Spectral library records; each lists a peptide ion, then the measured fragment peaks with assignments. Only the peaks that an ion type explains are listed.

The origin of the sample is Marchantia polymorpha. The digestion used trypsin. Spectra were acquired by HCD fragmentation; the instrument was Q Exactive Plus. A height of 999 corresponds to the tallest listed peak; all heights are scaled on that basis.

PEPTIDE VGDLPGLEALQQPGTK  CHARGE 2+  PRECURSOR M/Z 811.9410
129.102;41 "a2"
130.086;31 "y1-NH3"
147.112;51 "y1"
155.081;90 "internal PG"
157.097;38 "b2"
243.132;32 "internal LE"
248.159;24 "y2"
268.164;89 "internal LPG"
272.123;952 "b3"
286.138;39 "internal GDL"
305.181;28 "y3"
357.212;327 "a4"
384.224;75 "y4-H2O"
385.207;95 "b4"
397.207;116 "internal PGLE"
402.233;449 "y4"
468.242;70 "internal PGLEA"
482.259;23 "b5"
512.281;38 "y5-H2O"
513.265;72 "y5-NH3"
521.269;35 "b6-H2O"
530.291;72 "y5"
539.282;30 "b6"
581.327;60 "internal PGLEAL"
610.834;38 "y12-H2O++"
611.329;55 "y12-NH3++"
619.839;999 "y12++"
641.325;41 "y6-NH3"
652.365;24 "b7"
658.350;113 "y6"
676.381;92 "y13++"
771.434;134 "y7"
781.411;28 "b8"
802.939;25 "p-H2O++"
842.471;212 "y8"
971.513;259 "y9"
1084.597;74 "y10"
1141.617;177 "y11"
1220.655;30 "y12-H2O"
1221.647;54 "b12"
1238.671;865 "y12"
Match probability: 99%

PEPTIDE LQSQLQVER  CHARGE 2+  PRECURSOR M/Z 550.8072
101.071;59 "imm Q"
102.055;22 "imm E"
112.087;25 "imm R-NH3"
158.092;36 "y1-NH3"
175.119;286 "y1"
198.087;24 "internal QS-H2O"
214.154;32 "a2"
216.097;58 "internal QS"
225.123;146 "b2-NH3"
242.149;269 "b2"
304.161;115 "y2"
329.181;42 "b3"
403.228;74 "y3"
457.240;32 "b4"
485.259;124 "y8-H2O++"
531.287;135 "y4"
644.370;176 "y5"
772.429;112 "y6"
842.435;33 "y7-NH3"
859.461;999 "y7"
970.498;77 "y8-NH3"
987.513;42 "y8"
Match probability: 99%

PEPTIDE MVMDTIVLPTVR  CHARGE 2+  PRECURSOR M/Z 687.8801
104.053;203 "imm M"
175.118;191 "y1"
187.144;93 "internal TI-CO"
197.128;53 "internal TI-H2O"
201.123;114 "internal TV"
203.121;999 "a2"
215.138;101 "internal TI"
217.081;46 "internal DT"
231.115;611 "b2"
247.074;85 "internal MD"
330.110;121 "internal MDT-H2O"
346.142;59 "internal VMD"
348.119;181 "internal MDT"
455.257;98 "y4-NH3"
472.286;460 "y4"
477.185;57 "b4"
578.229;66 "b5"
585.369;433 "y5"
673.305;45 "b6-H2O"
684.438;936 "y6"
691.319;52 "b6"
772.378;59 "b7-H2O"
797.521;360 "y7"
898.571;336 "y8"
1013.597;443 "y9"
1126.624;57 "y10-H2O"
1144.636;530 "y10"
Match probability: 99%